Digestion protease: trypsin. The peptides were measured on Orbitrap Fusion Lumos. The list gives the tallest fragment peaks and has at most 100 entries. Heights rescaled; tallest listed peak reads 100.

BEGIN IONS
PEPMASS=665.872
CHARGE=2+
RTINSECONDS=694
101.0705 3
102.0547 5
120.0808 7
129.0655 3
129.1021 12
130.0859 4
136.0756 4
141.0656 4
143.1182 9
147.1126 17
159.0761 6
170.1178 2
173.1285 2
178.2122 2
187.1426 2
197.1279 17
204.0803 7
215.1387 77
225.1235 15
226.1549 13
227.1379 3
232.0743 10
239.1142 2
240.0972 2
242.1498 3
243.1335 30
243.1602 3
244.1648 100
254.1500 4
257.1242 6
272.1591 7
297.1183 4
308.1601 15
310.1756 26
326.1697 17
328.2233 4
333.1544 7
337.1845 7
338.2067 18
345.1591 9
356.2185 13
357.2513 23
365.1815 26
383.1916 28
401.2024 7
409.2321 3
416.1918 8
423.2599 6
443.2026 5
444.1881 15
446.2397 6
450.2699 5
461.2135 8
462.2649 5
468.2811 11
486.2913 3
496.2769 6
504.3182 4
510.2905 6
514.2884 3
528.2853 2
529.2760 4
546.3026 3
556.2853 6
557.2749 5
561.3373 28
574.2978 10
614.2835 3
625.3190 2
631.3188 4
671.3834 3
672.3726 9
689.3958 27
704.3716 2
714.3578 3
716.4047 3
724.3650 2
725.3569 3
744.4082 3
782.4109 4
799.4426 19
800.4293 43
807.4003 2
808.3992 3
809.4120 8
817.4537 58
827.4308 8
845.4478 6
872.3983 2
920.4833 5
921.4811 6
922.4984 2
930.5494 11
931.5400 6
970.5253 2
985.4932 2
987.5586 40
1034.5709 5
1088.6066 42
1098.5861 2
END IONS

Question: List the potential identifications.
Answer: ELTGIQQGFLPK
Estimated confidence: 99%

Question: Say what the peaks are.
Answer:
- imm. Q, 101.0705
- a1, 102.0547
- imm. F, 120.0808
- y1-H2O, 129.1021
- y1-NH3, 130.0859
- TG-H2O internal, 141.0656
- y1, 147.1126
- TG internal, 159.0761
- a2, 215.1387
- b2-H2O, 225.1235
- y2-H2O, 226.1549
- y2-NH3, 227.1379
- IQ internal, 242.1498
- b2, 243.1335
- y2, 244.1648
- LTG-H2O internal, 254.1500
- QQ internal, 257.1242
- LTG internal, 272.1591
- b3-H2O, 326.1697
- QGF internal, 333.1544
- y3, 357.2513
- b4-H2O, 383.1916
- b4, 401.2024
- y7^2, 409.2321
- QGFL internal, 446.2397
- QQGF internal, 461.2135
- a5, 486.2913
- b5-H2O, 496.2769
- y4, 504.3182
- b5, 514.2884
- y5, 561.3373
- b6-NH3, 625.3190
- y6-NH3, 672.3726
- y6, 689.3958
- y7-NH3, 800.4293
- b8-H2O, 809.4120
- y7, 817.4537
- b8, 827.4308
- y8, 930.5494
- y9-NH3, 970.5253
- y9, 987.5586
- y10, 1088.6066

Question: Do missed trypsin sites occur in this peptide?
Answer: There are none.

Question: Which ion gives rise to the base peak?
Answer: m/z 244.1648 is identified as y2, representing the last 2 residues (PK), charge 1+.

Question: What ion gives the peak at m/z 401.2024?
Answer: m/z: 401.2024 | Ion: b4 | Description: the first 4 residues (ELTG), charge 1+